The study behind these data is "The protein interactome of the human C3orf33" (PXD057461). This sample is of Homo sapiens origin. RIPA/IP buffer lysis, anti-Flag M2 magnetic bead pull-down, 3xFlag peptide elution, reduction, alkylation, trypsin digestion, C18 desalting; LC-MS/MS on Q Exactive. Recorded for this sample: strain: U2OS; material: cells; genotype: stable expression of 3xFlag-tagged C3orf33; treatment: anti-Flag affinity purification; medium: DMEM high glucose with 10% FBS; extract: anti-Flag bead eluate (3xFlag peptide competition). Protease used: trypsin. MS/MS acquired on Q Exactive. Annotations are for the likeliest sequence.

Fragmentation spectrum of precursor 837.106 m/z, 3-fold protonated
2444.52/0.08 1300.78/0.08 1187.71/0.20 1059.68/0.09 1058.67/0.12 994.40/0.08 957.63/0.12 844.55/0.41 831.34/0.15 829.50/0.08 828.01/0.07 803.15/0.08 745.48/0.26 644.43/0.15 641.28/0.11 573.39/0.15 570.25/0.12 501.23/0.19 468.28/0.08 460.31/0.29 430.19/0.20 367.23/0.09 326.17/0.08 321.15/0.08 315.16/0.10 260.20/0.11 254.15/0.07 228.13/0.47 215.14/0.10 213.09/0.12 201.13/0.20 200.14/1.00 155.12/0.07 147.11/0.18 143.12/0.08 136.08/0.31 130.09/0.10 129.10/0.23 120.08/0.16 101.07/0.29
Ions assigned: 147.11 (y1 +K), 260.20 (y2 +I), 460.31 (y4 +SL), 573.39 (y5 +I), 644.43 (y6 +A), 745.48 (y7 +T), 844.55 (y8 +V), 957.63 (y9 +L), 1058.67 (y10 +T), 1187.71 (y11 +E), 1300.78 (y12 +I), 228.13 (b2 +[Carbamidomethyl]-AV), 315.16 (b3 +S), 430.19 (b4 +D), 501.23 (b5 +A), 831.34 (b9), 994.40 (b10 +Y), 129.10 (y1-H2O), 130.09 (y1-NH3), 570.25 (b6-H2O), 641.28 (b7-H2O), 101.07 (a1), 200.14 (a2), 215.14 (int TL), 136.08 (imm(Y))
Peptide matches: {"[Carbamidomethyl]-AVSDASAGDYGSAIETLVTAISLIK": "70%"}